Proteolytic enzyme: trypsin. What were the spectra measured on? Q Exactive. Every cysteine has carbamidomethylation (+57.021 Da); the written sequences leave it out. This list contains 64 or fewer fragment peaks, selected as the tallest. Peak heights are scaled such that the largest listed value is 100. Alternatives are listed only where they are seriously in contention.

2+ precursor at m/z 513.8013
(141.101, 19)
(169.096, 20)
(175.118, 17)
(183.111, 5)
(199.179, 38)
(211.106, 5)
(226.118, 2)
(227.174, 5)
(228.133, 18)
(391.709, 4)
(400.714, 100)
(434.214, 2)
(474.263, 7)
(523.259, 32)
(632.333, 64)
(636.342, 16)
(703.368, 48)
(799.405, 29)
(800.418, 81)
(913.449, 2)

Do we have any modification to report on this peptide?
Negative.

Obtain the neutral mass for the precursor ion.
The calculation (m/z − 1.00728) × 2 returns 1025.588 Da.

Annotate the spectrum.
* 175.12 = y(1)
* 474.26 = y(4)
* 632.33 = y(6)
* 703.37 = y(7)
* 800.42 = y(8)
* 400.71 = y(8)²⁺
* 227.17 = b(2)
* 391.71 = y(8)-H2O²⁺
* 199.18 = a(2)
* 141.10 = int(PA-CO)
* 169.10 = int(PA)
* 226.12 = int(PAG)

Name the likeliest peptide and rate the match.
  LIPAGTGLER (prob. 99%)

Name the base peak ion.
The ion y(8)²⁺ gives the peak at m/z 400.714; it corresponds to the last 8 residues (PAGTGLER), charge 2+.

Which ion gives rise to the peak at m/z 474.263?
The identity of the m/z 474.263 peak is y(4): the last 4 residues (GLER), charge 1+.

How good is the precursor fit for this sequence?
theoretical_mz=513.8007; error=+1.1 ppm.